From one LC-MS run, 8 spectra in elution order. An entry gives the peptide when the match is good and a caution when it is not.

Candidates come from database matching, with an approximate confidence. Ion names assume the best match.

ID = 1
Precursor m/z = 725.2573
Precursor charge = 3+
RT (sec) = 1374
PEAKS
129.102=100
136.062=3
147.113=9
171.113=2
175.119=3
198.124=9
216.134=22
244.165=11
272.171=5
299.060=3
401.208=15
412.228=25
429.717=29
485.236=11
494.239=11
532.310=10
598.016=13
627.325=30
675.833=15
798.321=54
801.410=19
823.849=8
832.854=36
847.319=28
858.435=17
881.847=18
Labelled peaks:
- y1 +K, 147.11
- y4 +KQE, 532.31
- y7 +PGD, 801.41
- y7++, 401.21
- y8 +G, 858.44
- y8++, 429.72
- y9++ +E, 494.24
- b2 +SK, 216.13
- y1-H2O, 129.10
- y9-H2O++, 485.24
- b2-H2O, 198.12
Likeliest peptide: SKPS[Phospho]S[Phospho]S[Phospho]EEDEGPGDKQEK
Probability correct: 45%
Alternative assignments: S[Phospho]KPS[Phospho]S[Phospho]SEEDEGPGDKQEK (confidence 15%); S[Phospho]KPS[Phospho]SS[Phospho]EEDEGPGDKQEK (confidence 15%); S[Phospho]KPSS[Phospho]S[Phospho]EEDEGPGDKQEK (confidence 10%)
Too few site-determining ions to place the modification firmly.

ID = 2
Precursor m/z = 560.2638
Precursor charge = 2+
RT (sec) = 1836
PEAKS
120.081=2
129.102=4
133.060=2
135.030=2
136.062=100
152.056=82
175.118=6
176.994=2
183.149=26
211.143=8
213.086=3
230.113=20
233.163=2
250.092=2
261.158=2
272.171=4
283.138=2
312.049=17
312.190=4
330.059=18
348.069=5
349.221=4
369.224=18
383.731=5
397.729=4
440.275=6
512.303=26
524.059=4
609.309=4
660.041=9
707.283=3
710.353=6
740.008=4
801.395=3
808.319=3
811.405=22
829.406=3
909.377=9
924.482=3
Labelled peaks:
- y1 +R, 175.12
- y2 +P, 272.17
- y3 +P, 369.22
- y6 +GNS[Phospho], 707.28
- y8 +TT, 909.38
- b2 +PI, 211.14
- b3 +T, 312.19
- y6-H3PO4, 609.31
- y7-H3PO4, 710.35
- y8-H3PO4, 811.41
- y9-H3PO4, 924.48
- a2, 183.15
Likeliest peptide: PITTGNS[Phospho]PPR
Probability correct: 99%
Alternative assignments: n/a

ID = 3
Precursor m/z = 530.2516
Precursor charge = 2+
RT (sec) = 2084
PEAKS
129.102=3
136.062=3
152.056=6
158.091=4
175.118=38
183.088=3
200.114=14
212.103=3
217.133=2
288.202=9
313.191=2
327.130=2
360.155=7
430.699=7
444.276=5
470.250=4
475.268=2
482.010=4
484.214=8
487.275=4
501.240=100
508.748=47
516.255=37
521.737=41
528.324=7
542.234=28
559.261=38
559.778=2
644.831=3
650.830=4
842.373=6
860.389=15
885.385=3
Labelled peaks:
- y1 +R, 175.12
- y4 +PND, 501.24
- y7 +PFD, 860.39
- y7++, 430.70
- b1 +[Carbamyl]-R, 200.11
- b4 +PFD, 559.26
- b7 +PND, 885.39
- y1-NH3, 158.09
- y4-NH3, 484.21
- y7-H2O, 842.37
- b4-NH3, 542.23
- precursor-NH3++, 521.74
- internal PN, 212.10
- internal DPN, 327.13
- internal PFD, 360.16
Likeliest peptide: [Carbamyl]-RPFDPNDR
Probability correct: 40%
Alternative assignments: n/a

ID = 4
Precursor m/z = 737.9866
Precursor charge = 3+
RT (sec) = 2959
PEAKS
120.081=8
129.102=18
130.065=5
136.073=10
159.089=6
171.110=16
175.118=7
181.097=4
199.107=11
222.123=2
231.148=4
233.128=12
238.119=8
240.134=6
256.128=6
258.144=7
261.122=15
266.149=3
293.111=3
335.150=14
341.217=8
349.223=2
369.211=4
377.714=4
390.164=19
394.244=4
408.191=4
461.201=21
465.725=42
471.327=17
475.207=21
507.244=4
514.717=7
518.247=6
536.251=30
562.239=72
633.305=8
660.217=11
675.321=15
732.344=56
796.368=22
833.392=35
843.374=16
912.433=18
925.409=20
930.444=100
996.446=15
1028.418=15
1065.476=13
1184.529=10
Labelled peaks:
- y1 +R, 175.12
- y2 +C[Carbamidomethyl], 335.15
- y5 +SAS[Phospho], 660.22
- y9, 1028.42
- y9++, 514.72
- b2 +KE, 258.14
- b4 +MF, 536.25
- b5 +P, 633.31
- b6 +Y, 796.37
- b7 +E, 925.41
- b8 +A, 996.45
- b10 +ST, 1184.53
- y4-H3PO4, 475.21
- y5-H3PO4, 562.24
- y6-H3PO4, 675.32
- y7-H3PO4, 732.34
- y8-H3PO4, 833.39
- y9-H3PO4, 930.44
- y9-H3PO4++, 465.73
- b2-H2O, 240.13
- b4-H2O, 518.25
- b9-H2O, 1065.48
- internal GI, 171.11
- internal TP-H2O, 181.10
- internal TP, 199.11
- internal PY-CO, 233.13
- internal PTG-H2O, 238.12
- internal PTG, 256.13
- internal PY, 261.12
- internal YE, 293.11
- internal PTGI, 369.21
- internal PYE, 390.16
- internal FPY, 408.19
- internal PYEA, 461.20
- imm. F, 120.08
- imm. Y, 136.07
Likeliest peptide: KEMFPYEASTPTGISAS[Phospho]C[Carbamidomethyl]R
Probability correct: 95%
Alternative assignments: n/a

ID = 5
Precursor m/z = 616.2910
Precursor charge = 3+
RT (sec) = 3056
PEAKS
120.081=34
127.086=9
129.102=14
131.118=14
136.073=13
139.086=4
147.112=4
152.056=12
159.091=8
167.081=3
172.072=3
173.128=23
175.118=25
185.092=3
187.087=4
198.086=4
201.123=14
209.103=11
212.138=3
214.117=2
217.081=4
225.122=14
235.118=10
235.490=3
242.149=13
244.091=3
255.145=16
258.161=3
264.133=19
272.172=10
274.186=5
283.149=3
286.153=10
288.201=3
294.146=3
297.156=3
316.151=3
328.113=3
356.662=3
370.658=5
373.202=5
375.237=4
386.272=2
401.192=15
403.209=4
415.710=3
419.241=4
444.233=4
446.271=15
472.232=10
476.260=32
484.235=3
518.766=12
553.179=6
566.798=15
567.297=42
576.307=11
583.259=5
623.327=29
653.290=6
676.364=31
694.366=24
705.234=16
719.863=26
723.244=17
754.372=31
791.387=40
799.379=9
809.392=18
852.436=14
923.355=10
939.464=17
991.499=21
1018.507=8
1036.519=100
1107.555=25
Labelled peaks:
- y1 +R, 175.12
- y2 +P, 272.17
- y3 +F, 419.24
- y4 +G, 476.26
- y5 +F, 623.33
- y6 +A, 694.37
- y8 +SA, 852.44
- y9 +S, 939.46
- y10 +P, 1036.52
- y10++, 518.77
- y11 +A, 1107.56
- y14++ +PPH, 719.86
- b2 +LQ, 242.15
- b6++, 370.66
- y2-NH3, 255.15
- y10-H2O, 1018.51
- y15-H3PO4++, 754.37
- b2-NH3, 225.12
- internal PS-H2O, 167.08
- internal PS, 185.09
- internal HA, 209.10
- internal PH, 235.12
- internal PPHA, 403.21
- imm. F, 120.08
Likeliest peptide: LQS[Phospho]PPHAPSSAAFGFPR
Probability correct: 99%
Alternative assignments: n/a

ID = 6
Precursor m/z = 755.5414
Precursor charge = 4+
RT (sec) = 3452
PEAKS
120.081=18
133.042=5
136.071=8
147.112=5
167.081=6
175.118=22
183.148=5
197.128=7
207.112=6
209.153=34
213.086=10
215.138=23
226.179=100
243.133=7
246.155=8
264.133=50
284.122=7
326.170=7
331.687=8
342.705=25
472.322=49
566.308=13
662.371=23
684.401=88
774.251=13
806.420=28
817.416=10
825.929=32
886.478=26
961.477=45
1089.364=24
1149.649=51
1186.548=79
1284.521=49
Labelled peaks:
- y1 +R, 175.12
- y2 +A, 246.16
- y4 +IL, 472.32
- y6 +PD, 684.40
- y6++, 342.71
- y8 +MA, 886.48
- b7, 774.25
- b10 +EDA, 1089.36
- internal APD, 284.12
- internal PDI, 326.17
- imm. C(cam), 133.04
Likeliest peptide: HSMMGDDEDAC[Carbamidomethyl]S[Phospho]DTEATEAMAPDILAR
Probability correct: 35%
Alternative assignments: HSMMGDDEDAC[Carbamidomethyl]SDTEAT[Phospho]EAMAPDILAR (confidence 35%); HSMMGDDEDAC[Carbamidomethyl]SDT[Phospho]EATEAMAPDILAR (confidence 15%)
Too few site-determining ions to place the modification firmly.

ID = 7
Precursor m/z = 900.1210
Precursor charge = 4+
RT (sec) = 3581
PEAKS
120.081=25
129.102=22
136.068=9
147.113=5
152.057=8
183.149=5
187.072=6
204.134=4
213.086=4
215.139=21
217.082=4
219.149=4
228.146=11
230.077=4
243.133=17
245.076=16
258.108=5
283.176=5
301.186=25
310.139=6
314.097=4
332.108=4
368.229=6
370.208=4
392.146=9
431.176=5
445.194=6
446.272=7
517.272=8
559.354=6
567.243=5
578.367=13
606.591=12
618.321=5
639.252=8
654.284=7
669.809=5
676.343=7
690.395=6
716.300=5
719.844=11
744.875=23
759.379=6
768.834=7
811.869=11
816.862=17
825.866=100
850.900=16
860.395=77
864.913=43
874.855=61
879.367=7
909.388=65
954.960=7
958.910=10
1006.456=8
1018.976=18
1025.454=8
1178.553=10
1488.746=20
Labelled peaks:
- y1 +K, 147.11
- y2 +G, 204.13
- y3 +P, 301.19
- y6 +TFS[Phospho], 716.30
- y7 +Y, 879.37
- y13++, 768.83
- y16+++ +PS[Phospho]D, 639.25
- b6, 676.34
- b9 +TND, 1006.46
- b12++ +GED, 654.28
- y1-H2O, 129.10
- y3-H2O, 283.18
- y4-H3PO4, 370.21
- y5-H3PO4, 517.27
- y6-H3PO4, 618.32
- y7-H2O++, 431.18
- y9-H3PO4, 1025.45
- y13-H3PO4++, 719.84
- y16-H3PO4++, 909.39
- y17-H3PO4++, 958.91
- b4-H3PO4, 368.23
- b6-H3PO4, 578.37
- b7-H2O, 759.38
- b13-H3PO4++, 669.81
- internal DEF, 392.15
- imm. F, 120.08
Likeliest peptide: VKAS[Phospho]PITNDGEDEFVPS[Phospho]DGLDKDEYTFS[Phospho]PGK
Probability correct: 95%
Alternative assignments: n/a

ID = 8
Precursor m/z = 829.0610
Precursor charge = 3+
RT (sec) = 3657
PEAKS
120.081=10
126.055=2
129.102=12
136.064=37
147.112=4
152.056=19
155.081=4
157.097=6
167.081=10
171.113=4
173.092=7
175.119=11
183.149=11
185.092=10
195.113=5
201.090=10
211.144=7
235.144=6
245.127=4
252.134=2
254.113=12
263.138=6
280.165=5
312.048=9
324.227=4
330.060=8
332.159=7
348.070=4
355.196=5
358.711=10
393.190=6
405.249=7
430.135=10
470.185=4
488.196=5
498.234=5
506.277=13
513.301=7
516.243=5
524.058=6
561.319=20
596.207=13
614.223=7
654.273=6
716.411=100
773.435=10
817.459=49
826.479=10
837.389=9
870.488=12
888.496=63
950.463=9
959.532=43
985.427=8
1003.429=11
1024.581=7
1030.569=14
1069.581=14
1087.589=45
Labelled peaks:
- y1 +R, 175.12
- y3 +MS, 393.19
- y4 +I, 506.28
- y6 +PI, 716.41
- y6++, 358.71
- y7 +T, 817.46
- y8 +A, 888.50
- y9 +A, 959.53
- y10 +A, 1030.57
- y11 +G, 1087.59
- b2 +VY, 263.14
- b3 +S[Phospho], 430.14
- b5 +PS, 614.22
- y8-H2O, 870.49
- y11-H2O, 1069.58
- b2-H2O, 245.13
- b3-H3PO4, 332.16
- b5-H3PO4, 516.24
- b5-H2O, 596.21
- b10-H3PO4, 1003.43
- a2, 235.14
- internal AT-H2O, 155.08
- internal PS-CO, 157.10
- internal PS-H2O, 167.08
- internal LG, 171.11
- internal AT, 173.09
- internal PI-CO, 183.15
- internal PS, 185.09
- internal PI, 211.14
- internal PII, 324.23
- internal PSLG, 355.20
- internal PSSES, 488.20
Likeliest peptide: VYS[Phospho]PSPSSESPSLGAAATPIIMSR
Probability correct: 95%
Alternative assignments: n/a

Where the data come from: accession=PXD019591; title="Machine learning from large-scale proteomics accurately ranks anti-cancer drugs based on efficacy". Sample species: Homo sapiens. Conditions of this sample: material: cancer cell line. Protein digestion was performed with trypsin. These spectra were measured on Q Exactive Plus.